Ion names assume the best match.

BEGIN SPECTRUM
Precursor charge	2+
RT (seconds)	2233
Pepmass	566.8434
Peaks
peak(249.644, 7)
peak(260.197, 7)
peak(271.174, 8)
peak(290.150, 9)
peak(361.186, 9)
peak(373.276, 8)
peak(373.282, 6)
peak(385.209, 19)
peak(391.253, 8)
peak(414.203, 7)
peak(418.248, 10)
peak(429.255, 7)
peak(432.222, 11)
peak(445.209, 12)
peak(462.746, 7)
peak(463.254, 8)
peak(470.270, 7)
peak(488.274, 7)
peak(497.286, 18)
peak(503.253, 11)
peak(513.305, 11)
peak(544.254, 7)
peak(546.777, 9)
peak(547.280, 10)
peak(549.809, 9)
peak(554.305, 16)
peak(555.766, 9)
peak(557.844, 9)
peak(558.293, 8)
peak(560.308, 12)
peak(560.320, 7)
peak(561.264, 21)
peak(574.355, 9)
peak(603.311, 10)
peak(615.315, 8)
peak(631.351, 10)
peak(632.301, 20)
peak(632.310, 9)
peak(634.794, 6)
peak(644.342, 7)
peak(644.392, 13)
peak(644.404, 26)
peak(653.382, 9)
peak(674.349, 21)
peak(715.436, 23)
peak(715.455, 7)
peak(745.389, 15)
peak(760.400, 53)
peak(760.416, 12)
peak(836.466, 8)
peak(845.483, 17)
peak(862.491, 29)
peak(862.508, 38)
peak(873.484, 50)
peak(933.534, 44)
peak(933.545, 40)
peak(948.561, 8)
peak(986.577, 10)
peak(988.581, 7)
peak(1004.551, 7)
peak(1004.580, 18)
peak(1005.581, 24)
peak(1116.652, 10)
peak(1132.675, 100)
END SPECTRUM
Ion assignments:
- 260.197: y2 +LK
- 373.282: y3 +L
- 644.404: y6 +AAE
- 715.436: y7 +A
- 862.508: y8 +F
- 933.545: y9 +A
- 1004.580: y10 +A
- 271.174: b3 +KAA
- 418.248: b4 +F
- 560.320: b6 +AA
- 631.351: b7 +A
- 760.400: b8 +E
- 873.484: b9 +L
- 986.577: b10 +L
- 845.483: y8-NH3
- 1132.675: parent
- 290.150: internal AAF
- 361.186: internal AAFA
- 385.209: internal AAEL
Top hit: KAAFAAAELLK - almost certain
Modified residues: none
Elemental formula: C53H89N13O14
Calculated monoisotopic mass: 1131.6652 Da
Explained intensity: 47%
Bond coverage: 10 of 10
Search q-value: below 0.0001

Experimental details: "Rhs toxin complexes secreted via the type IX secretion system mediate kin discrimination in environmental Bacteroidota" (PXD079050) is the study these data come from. The material is from Chryseobacterium nematophagum. Sample details: material: culture supernatant (secreted proteins); time: overnight culture; extract: TCA precipitation. Proteins were proteolysed with trypsin. Run on timsTOF HT.